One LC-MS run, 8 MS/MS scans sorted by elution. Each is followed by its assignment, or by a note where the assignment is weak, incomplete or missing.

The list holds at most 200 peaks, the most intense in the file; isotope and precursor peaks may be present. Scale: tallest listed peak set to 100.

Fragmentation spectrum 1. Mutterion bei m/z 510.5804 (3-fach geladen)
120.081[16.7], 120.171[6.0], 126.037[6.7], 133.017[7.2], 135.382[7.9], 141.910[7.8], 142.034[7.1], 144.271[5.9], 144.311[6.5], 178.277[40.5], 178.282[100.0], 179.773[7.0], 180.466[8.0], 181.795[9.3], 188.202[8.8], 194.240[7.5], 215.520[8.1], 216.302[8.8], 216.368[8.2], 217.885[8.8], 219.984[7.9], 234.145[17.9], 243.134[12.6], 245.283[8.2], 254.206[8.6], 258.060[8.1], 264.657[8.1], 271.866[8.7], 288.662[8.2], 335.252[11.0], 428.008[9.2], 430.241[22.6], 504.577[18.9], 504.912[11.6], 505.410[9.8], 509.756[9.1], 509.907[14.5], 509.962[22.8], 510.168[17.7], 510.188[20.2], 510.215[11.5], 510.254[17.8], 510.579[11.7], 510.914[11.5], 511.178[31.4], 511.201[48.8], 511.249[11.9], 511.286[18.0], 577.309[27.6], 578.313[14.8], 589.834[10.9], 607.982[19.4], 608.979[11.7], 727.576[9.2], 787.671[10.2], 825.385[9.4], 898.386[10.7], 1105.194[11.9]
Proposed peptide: RVSSFEDM[Oxidation]TNLSK, fairly confident, 90%
Identified fragments:
m/z 120.081: b2-NH3++
m/z 234.145: y2
m/z 430.241: b4
m/z 504.577: parent-H2O+++
m/z 504.912: parent-H2O+++ iso1
m/z 510.579: parent+++
m/z 510.914: parent+++ iso1
m/z 511.249: parent+++ iso2
m/z 577.309: b5
m/z 578.313: b5 iso1

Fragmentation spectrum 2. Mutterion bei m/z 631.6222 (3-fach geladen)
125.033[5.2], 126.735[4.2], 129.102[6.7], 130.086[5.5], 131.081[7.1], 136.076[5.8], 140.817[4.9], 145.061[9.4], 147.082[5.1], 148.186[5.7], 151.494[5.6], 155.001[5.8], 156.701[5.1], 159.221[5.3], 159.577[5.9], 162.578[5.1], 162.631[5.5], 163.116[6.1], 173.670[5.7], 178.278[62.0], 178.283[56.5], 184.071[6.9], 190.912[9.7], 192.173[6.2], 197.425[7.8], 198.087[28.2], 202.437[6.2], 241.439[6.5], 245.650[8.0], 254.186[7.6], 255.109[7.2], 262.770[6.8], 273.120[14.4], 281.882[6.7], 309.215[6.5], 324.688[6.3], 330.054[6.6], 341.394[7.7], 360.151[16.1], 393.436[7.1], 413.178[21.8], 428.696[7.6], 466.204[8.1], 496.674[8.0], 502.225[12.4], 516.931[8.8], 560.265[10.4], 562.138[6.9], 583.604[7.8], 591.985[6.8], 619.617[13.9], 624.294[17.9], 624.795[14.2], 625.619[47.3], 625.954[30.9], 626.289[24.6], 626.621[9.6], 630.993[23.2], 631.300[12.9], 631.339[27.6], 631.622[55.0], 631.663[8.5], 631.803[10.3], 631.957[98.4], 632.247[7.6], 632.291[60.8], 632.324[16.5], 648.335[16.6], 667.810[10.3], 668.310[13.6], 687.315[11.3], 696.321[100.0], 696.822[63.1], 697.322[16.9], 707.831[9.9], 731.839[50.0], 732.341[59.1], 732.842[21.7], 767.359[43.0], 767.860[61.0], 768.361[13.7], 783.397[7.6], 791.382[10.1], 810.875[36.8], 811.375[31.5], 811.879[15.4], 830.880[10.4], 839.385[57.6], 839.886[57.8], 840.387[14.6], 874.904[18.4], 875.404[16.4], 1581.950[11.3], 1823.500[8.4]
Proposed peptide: SGQSSRGERHGSSSGSSSR, tentative, 60%; other, tentative, 40%
Identified fragments:
m/z 145.061: b2
m/z 255.109: b3-H2O
m/z 273.120: b3
m/z 360.151: b4
m/z 583.604: y17+++
m/z 625.619: parent-H2O+++
m/z 625.954: parent-H2O+++ iso1
m/z 626.289: parent-H2O+++ iso2
m/z 626.621: parent-H2O+++ iso3
m/z 631.622: parent+++
m/z 631.957: parent+++ iso1
m/z 632.291: parent+++ iso2
m/z 767.359: y15++
m/z 767.860: y15++ iso1
m/z 768.361: y15++ iso2
m/z 810.875: y16++
m/z 811.375: y16++ iso1
m/z 811.879: y16++ iso2
m/z 874.904: y17++
m/z 875.404: y17++ iso1

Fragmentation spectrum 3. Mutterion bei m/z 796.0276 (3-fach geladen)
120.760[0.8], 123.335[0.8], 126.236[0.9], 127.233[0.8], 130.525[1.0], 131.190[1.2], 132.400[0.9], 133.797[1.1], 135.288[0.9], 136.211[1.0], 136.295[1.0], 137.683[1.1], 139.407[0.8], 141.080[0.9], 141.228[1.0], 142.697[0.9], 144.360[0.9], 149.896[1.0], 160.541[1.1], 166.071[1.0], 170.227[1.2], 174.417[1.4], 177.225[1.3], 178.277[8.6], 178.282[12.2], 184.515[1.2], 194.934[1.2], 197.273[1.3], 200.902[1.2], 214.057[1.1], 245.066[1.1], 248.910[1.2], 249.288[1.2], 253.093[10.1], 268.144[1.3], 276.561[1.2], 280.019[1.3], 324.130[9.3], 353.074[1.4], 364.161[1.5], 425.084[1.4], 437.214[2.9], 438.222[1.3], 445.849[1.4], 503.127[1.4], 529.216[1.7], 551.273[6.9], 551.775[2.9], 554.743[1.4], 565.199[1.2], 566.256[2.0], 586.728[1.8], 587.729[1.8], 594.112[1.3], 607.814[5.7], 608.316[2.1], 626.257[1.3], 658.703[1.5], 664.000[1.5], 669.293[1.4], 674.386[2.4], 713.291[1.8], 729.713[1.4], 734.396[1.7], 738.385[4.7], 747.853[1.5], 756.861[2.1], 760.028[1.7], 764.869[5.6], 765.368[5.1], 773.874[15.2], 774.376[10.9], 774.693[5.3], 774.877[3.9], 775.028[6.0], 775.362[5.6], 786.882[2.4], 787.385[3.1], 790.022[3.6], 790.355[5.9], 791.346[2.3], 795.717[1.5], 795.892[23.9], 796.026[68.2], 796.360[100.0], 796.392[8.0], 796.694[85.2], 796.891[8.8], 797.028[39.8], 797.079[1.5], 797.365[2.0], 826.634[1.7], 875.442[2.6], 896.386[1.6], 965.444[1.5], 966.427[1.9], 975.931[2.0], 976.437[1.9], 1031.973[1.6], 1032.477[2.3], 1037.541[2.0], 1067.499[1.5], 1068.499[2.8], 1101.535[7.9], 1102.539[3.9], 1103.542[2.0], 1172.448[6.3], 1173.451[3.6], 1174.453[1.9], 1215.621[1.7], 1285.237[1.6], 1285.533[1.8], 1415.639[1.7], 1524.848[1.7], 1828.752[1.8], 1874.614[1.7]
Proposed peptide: DHAIEM[Oxidation]GSEADIPEHPM[Oxidation]VFTK, confident, 99%
Identified fragments:
m/z 253.093: b2
m/z 324.130: b3
m/z 364.161: int PEH
m/z 437.214: b4
m/z 438.222: b4 iso1
m/z 529.216: b10++
m/z 551.273: y9++
m/z 551.775: y9++ iso1
m/z 566.256: b5
m/z 586.728: b11++
m/z 607.814: y10++
m/z 608.316: y10++ iso1
m/z 674.386: y6-CH4SO
m/z 713.291: b6
m/z 738.385: y6
m/z 756.861: y13-NH3++
m/z 774.693: parent-CH4SO+++
m/z 775.028: parent-CH4SO+++ iso1
m/z 775.362: parent-CH4SO+++ iso2
m/z 790.022: parent-H2O+++
m/z 790.355: parent-NH3+++
m/z 796.026: parent+++
m/z 796.360: parent+++ iso1
m/z 796.694: parent+++ iso2
m/z 797.028: parent+++ iso3
m/z 875.442: y7
m/z 966.427: y17-H2O++
m/z 1031.973: y18++
m/z 1032.477: y18++ iso1
m/z 1037.541: y9-CH4SO
m/z 1067.499: y19++
m/z 1101.535: y9
m/z 1102.539: y9 iso1
m/z 1103.542: y9 iso2
m/z 1172.448: b11
m/z 1173.451: b11 iso1
m/z 1174.453: b11 iso2
m/z 1285.533: b12

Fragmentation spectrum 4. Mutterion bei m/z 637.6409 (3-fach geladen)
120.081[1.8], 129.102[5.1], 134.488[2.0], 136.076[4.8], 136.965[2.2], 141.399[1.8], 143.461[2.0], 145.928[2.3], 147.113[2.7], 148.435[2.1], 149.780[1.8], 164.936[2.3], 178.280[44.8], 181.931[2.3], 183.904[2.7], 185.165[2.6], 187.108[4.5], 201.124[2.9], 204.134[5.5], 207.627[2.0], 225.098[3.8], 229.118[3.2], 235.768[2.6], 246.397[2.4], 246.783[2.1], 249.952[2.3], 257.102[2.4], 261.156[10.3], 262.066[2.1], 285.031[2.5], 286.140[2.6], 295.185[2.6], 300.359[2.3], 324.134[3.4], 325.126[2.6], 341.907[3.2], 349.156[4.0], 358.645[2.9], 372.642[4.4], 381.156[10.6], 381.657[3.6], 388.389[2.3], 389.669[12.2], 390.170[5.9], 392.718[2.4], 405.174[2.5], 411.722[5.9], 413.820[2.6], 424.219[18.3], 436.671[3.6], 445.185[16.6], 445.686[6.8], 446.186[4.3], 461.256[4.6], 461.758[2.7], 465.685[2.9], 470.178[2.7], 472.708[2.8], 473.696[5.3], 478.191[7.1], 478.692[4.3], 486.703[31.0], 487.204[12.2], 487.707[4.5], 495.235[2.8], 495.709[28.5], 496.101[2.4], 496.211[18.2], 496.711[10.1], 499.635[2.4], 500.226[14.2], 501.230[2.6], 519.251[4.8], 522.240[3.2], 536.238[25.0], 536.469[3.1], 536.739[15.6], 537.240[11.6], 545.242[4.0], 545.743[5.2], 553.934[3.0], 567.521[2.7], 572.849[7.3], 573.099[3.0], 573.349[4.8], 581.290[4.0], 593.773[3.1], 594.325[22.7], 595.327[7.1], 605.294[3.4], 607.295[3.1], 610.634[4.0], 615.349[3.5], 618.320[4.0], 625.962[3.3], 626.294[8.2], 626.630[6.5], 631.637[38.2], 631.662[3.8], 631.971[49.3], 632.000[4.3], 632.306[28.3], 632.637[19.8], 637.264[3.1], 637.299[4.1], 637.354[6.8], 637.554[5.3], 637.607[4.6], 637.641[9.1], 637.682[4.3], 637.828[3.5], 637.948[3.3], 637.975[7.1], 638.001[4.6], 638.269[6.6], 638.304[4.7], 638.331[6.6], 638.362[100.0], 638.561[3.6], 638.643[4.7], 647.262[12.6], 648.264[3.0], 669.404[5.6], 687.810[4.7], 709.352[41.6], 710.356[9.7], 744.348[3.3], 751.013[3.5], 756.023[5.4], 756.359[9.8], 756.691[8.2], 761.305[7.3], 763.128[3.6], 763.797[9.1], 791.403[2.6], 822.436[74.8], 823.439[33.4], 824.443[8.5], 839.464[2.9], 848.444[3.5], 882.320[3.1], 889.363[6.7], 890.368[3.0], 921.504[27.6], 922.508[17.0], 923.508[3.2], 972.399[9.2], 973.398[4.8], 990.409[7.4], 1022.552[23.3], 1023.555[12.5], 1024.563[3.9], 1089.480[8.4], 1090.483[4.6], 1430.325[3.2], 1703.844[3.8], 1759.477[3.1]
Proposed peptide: HSFQM[Oxidation]NQTVLDGLYGGK, confident, 99%
Identified fragments:
m/z 120.081: F immonium
m/z 129.102: y1-H2O
m/z 136.076: Y immonium
m/z 147.113: y1
m/z 187.108: y2-NH3
m/z 201.124: int TV
m/z 204.134: y2
m/z 225.098: b2
m/z 229.118: int LD
m/z 261.156: y3
m/z 286.140: int LDG
m/z 324.134: b5++
m/z 372.642: b6-NH3++
m/z 381.156: b6++
m/z 381.657: b6++ iso1
m/z 411.722: y8++
m/z 424.219: y4
m/z 436.671: b7-NH3++
m/z 445.185: b7++
m/z 445.686: b7++ iso1
m/z 446.186: b7++ iso2
m/z 461.256: y9++
m/z 461.758: y9++ iso1
m/z 486.703: b8-H2O++
m/z 487.204: b8-H2O++ iso1
m/z 487.707: b8-H2O++ iso2
m/z 495.709: b8++
m/z 496.211: b8++ iso1
m/z 496.711: b8++ iso2
m/z 500.226: b4
m/z 501.230: b4 iso1
m/z 536.238: b9-H2O++
m/z 536.739: b9-H2O++ iso1
m/z 537.240: b9-H2O++ iso2
m/z 545.242: b9++
m/z 545.743: b9++ iso1
m/z 594.325: y6
m/z 595.327: y6 iso1
m/z 631.637: parent-H2O+++
m/z 631.971: parent-NH3+++
m/z 632.306: parent-NH3+++ iso1
m/z 632.637: parent-NH3+++ iso2
m/z 637.641: parent+++
m/z 647.262: b5
m/z 648.264: b5 iso1
m/z 687.810: b12++
m/z 709.352: y7
m/z 710.356: y7 iso1
m/z 744.348: b13++
m/z 761.305: b6
m/z 822.436: y8
m/z 823.439: y8 iso1
m/z 824.443: y8 iso2
m/z 889.363: b7
m/z 890.368: b7 iso1
m/z 921.504: y9
m/z 922.508: y9 iso1
m/z 923.508: y9 iso2
m/z 972.399: b8-H2O
m/z 973.398: b8-H2O iso1
m/z 990.409: b8
m/z 1022.552: y10
m/z 1023.555: y10 iso1
m/z 1024.563: y10 iso2
m/z 1089.480: b9
m/z 1090.483: b9 iso1

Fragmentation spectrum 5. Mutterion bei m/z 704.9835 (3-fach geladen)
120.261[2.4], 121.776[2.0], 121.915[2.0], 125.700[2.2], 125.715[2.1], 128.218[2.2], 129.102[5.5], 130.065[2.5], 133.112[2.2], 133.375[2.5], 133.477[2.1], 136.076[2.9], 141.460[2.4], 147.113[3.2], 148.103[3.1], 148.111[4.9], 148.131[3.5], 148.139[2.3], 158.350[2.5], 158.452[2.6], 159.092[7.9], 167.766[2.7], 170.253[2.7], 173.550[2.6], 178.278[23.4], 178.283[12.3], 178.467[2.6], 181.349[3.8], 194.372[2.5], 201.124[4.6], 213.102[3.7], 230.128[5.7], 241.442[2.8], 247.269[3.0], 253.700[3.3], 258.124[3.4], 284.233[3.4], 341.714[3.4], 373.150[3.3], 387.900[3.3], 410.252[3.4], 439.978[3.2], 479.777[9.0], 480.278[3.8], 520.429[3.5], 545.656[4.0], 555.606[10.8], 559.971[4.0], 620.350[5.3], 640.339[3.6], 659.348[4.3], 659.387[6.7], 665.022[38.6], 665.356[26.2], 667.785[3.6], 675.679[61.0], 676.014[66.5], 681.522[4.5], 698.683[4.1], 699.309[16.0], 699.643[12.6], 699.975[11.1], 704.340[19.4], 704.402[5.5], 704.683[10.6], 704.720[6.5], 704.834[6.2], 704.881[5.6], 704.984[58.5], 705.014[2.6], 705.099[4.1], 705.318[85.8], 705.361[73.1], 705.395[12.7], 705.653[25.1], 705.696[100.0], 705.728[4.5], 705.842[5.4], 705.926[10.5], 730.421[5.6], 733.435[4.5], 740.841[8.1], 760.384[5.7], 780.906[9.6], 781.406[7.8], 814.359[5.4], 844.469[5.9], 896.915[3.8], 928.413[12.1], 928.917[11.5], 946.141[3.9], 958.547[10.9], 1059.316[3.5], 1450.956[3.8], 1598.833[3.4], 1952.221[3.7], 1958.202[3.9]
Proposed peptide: WADIM[Oxidation]SM[Oxidation]DGTENAYVLHK, fairly confident, 90%
Identified fragments:
m/z 129.102: y1-H2O
m/z 136.076: Y immonium
m/z 147.113: y1
m/z 159.092: W immonium
m/z 230.128: a2
m/z 258.124: b2
m/z 373.150: b3
m/z 659.387: y5
m/z 699.309: parent-NH3+++
m/z 699.643: parent-NH3+++ iso1
m/z 699.975: parent-NH3+++ iso2
m/z 704.984: parent+++
m/z 705.318: parent+++ iso1
m/z 705.653: parent+++ iso2
m/z 730.421: y6
m/z 740.841: y13++
m/z 814.359: y14++
m/z 844.469: y7
m/z 928.413: y16++
m/z 928.917: y16++ iso1

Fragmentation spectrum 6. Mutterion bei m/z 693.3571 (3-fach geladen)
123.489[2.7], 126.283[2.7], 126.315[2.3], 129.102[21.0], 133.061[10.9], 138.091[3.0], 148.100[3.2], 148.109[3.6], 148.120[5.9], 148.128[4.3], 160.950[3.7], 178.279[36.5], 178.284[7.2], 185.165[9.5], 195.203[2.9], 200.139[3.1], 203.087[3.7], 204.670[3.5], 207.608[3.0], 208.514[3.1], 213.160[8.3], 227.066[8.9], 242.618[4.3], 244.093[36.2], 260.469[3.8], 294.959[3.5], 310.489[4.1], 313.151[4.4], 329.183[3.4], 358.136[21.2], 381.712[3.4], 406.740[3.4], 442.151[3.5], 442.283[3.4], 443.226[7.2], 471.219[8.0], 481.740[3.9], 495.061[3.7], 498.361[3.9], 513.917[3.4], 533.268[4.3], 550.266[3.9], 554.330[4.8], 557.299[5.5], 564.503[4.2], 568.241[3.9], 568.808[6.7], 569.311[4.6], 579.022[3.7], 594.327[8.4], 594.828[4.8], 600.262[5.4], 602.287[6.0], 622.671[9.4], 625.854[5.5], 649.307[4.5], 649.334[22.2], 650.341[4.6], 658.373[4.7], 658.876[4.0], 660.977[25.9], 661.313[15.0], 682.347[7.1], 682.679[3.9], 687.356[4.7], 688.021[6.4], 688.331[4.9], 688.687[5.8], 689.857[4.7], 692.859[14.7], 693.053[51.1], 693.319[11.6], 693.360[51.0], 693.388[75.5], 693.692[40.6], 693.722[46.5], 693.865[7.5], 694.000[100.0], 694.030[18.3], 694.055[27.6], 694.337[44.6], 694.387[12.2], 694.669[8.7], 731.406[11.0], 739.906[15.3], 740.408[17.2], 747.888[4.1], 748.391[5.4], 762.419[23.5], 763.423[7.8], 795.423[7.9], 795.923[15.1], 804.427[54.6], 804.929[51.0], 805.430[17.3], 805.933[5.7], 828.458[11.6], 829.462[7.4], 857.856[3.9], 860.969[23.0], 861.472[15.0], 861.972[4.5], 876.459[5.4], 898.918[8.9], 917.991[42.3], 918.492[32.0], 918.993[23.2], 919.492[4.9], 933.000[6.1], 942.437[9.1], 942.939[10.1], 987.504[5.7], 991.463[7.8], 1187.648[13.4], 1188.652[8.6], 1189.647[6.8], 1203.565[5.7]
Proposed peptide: DQNIEYKPSQIIVC[+71.0371]TGAK, fairly confident, 90%
Identified fragments:
m/z 129.102: y1-H2O
m/z 138.091: y3++
m/z 185.165: int IV-CO
m/z 200.139: y2-H2O
m/z 213.160: int IV
m/z 227.066: b2-NH3
m/z 244.093: b2
m/z 313.151: int PSQ
m/z 329.183: int SQI
m/z 358.136: b3
m/z 381.712: y7++
m/z 443.226: a4
m/z 471.219: b4
m/z 550.266: y5
m/z 594.327: y11++
m/z 594.828: y11++ iso1
m/z 600.262: b5
m/z 602.287: b10++
m/z 649.334: y6
m/z 650.341: y6 iso1
m/z 658.373: y12++
m/z 658.876: y12++ iso1
m/z 687.356: parent-H2O+++
m/z 693.360: parent+++
m/z 693.692: parent+++ iso1
m/z 739.906: y13++
m/z 740.408: y13++ iso1
m/z 762.419: y7
m/z 763.423: y7 iso1
m/z 795.423: y14-H2O++
m/z 804.427: y14++
m/z 804.929: y14++ iso1
m/z 805.430: y14++ iso2
m/z 805.933: y14++ iso3
m/z 860.969: y15++
m/z 861.472: y15++ iso1
m/z 861.972: y15++ iso2
m/z 917.991: y16++
m/z 918.492: y16++ iso1
m/z 918.993: y16++ iso2
m/z 919.492: y16++ iso3
m/z 1187.648: y11
m/z 1188.652: y11 iso1
m/z 1189.647: y11 iso2
m/z 1203.565: b10

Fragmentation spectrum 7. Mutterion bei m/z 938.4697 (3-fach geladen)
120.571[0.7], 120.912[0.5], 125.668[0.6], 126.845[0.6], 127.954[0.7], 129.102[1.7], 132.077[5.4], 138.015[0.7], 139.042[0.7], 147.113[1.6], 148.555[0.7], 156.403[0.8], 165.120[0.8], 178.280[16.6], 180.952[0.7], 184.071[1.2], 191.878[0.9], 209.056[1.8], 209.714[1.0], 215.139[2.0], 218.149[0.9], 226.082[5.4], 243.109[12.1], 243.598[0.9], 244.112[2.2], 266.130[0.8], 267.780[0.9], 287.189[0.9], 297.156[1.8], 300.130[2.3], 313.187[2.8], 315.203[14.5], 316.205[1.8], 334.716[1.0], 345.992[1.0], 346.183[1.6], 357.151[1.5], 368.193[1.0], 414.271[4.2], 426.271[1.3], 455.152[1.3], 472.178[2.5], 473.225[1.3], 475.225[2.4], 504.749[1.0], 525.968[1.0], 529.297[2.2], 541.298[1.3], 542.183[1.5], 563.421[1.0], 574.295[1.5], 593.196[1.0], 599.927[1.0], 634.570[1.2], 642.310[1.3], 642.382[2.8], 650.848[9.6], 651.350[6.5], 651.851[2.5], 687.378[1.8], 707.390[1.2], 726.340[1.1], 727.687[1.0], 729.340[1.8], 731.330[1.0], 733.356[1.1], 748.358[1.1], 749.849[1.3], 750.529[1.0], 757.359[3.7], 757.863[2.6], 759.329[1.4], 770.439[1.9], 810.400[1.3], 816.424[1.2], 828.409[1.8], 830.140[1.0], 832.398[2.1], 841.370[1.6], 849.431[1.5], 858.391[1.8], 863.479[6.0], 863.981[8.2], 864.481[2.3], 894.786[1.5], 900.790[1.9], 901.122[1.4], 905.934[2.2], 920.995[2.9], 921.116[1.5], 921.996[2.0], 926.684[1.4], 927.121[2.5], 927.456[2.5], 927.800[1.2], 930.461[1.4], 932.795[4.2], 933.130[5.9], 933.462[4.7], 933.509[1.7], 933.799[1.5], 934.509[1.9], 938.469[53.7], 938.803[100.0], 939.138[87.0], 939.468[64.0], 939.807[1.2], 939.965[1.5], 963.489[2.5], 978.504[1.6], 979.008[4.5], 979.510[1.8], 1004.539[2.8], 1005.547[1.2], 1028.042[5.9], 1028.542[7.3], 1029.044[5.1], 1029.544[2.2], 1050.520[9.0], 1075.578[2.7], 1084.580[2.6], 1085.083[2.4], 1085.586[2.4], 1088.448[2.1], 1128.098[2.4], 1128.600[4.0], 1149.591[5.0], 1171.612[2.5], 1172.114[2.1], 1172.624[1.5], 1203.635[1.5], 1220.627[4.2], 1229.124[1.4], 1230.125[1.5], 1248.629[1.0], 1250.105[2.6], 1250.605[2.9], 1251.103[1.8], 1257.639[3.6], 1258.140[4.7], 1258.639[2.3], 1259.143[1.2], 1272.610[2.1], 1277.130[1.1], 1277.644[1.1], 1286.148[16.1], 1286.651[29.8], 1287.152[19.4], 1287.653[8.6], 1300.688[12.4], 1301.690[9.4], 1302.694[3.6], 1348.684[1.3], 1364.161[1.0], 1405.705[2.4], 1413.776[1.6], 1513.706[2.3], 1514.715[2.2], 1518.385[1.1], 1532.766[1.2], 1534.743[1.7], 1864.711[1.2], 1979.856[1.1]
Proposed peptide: NQGGDSSIVDDPSKLPQAAYQIDVPAK, confident, 99%
Identified fragments:
m/z 129.102: y1-H2O
m/z 147.113: y1
m/z 218.149: y2
m/z 226.082: b2-NH3
m/z 243.109: b2
m/z 244.112: b2 iso1
m/z 297.156: int PQA
m/z 300.130: b3
m/z 313.187: int PSK
m/z 315.203: y3
m/z 316.205: y3 iso1
m/z 357.151: b4
m/z 368.193: int PQAA
m/z 414.271: y4
m/z 426.271: int PSKL
m/z 455.152: b5-NH3
m/z 472.178: b5
m/z 529.297: y5
m/z 542.183: b6-NH3
m/z 642.382: y6
m/z 650.848: y12++
m/z 651.350: y12++ iso1
m/z 651.851: y12++ iso2
m/z 707.390: y13++
m/z 731.330: a8
m/z 748.358: b15-H2O++
m/z 757.359: b15++
m/z 757.863: b15++ iso1
m/z 759.329: b8
m/z 770.439: y7
m/z 841.370: b9-NH3
m/z 858.391: b9
m/z 863.479: y16++
m/z 863.981: y16++ iso1
m/z 864.481: y16++ iso2
m/z 920.995: y17++
m/z 932.795: parent-NH3+++
m/z 933.130: parent-NH3+++ iso1
m/z 933.462: parent-NH3+++ iso2
m/z 933.509: y8
m/z 933.799: parent-NH3+++ iso3
m/z 934.509: y8 iso1
m/z 938.469: parent+++
m/z 938.803: parent+++ iso1
m/z 939.138: parent+++ iso2
m/z 939.468: parent+++ iso3
m/z 978.504: y18++
m/z 1004.539: y9
m/z 1005.547: y9 iso1
m/z 1028.042: y19++
m/z 1028.542: y19++ iso1
m/z 1029.044: y19++ iso2
m/z 1029.544: y19++ iso3
m/z 1075.578: y10
m/z 1084.580: y20++
m/z 1085.083: y20++ iso1
m/z 1085.586: y20++ iso2
m/z 1088.448: b11
m/z 1128.098: y21++
m/z 1128.600: y21++ iso1
m/z 1171.612: y22++
m/z 1172.114: y22++ iso1
m/z 1172.624: y22++ iso2
m/z 1203.635: y11
m/z 1229.124: y23++
m/z 1248.629: y24-H2O++
m/z 1250.105: b24++
m/z 1250.605: b24++ iso1
m/z 1251.103: b24++ iso2
m/z 1257.639: y24++
m/z 1258.140: y24++ iso1
m/z 1258.639: y24++ iso2
m/z 1259.143: y24++ iso3
m/z 1286.148: y25++
m/z 1286.651: y25++ iso1
m/z 1287.152: y25++ iso2
m/z 1287.653: y25++ iso3
m/z 1300.688: y12
m/z 1301.690: y12 iso1
m/z 1302.694: y12 iso2
m/z 1413.776: y13
m/z 1513.706: b15
m/z 1514.715: b15 iso1

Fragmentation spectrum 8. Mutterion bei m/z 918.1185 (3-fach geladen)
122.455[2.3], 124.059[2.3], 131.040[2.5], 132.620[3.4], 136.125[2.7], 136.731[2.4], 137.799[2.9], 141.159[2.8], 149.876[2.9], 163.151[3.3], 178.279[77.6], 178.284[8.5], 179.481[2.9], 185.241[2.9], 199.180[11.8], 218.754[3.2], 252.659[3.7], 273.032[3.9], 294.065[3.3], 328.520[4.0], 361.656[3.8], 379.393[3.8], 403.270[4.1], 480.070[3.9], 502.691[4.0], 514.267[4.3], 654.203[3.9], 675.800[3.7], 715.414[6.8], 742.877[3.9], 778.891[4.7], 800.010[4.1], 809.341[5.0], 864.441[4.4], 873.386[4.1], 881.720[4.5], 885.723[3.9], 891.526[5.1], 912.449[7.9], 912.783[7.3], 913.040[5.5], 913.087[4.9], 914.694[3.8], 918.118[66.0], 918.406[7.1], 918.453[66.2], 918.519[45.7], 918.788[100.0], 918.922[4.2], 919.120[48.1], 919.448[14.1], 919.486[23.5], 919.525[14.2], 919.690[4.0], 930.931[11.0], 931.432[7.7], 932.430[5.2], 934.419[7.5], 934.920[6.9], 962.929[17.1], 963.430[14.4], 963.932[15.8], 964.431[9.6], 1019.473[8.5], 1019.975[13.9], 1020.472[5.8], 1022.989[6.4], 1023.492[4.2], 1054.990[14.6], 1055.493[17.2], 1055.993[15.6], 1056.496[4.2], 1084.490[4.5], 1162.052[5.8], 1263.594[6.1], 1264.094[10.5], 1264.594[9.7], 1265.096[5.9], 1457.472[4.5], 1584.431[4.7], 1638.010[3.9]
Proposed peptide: LIGFNVAIGGGM[Oxidation]GM[Oxidation]THGDTATYPQLAK, tentative, 60%; other, tentative, 40%
Identified fragments:
m/z 199.180: a2
m/z 715.414: b7
m/z 912.449: parent-NH3+++
m/z 912.783: parent-NH3+++ iso1
m/z 918.118: parent+++
m/z 918.453: parent+++ iso1
m/z 918.788: parent+++ iso2
m/z 919.120: parent+++ iso3
m/z 930.931: y19-CH4SO++
m/z 931.432: y19-CH4SO++ iso1
m/z 934.419: y18++
m/z 934.920: y18++ iso1
m/z 962.929: y19++
m/z 963.430: y19++ iso1
m/z 963.932: y19++ iso2
m/z 964.431: y19++ iso3
m/z 1019.473: y20++
m/z 1019.975: y20++ iso1
m/z 1020.472: y20++ iso2
m/z 1022.989: y21-CH4SO++
m/z 1023.492: y21-CH4SO++ iso1
m/z 1054.990: y21++
m/z 1055.493: y21++ iso1
m/z 1055.993: y21++ iso2
m/z 1056.496: y21++ iso3
m/z 1263.594: y25++
m/z 1264.094: y25++ iso1
m/z 1264.594: y25++ iso2
m/z 1265.096: y25++ iso3

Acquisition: The biological material was derived from Bacillus subtilis subsp. subtilis str. 168. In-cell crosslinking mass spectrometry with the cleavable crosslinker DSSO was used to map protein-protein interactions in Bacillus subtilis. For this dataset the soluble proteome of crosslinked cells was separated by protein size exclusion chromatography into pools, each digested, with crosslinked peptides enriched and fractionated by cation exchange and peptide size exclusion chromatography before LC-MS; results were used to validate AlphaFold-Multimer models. Sample details: strain: 168; material: cells, soluble proteome; treatment: in-cell crosslinking with DSSO; extract: crosslinked peptides enriched by cation exchange and size exclusion chromatography. Digest: trypsin. The instrument was Orbitrap Fusion Lumos.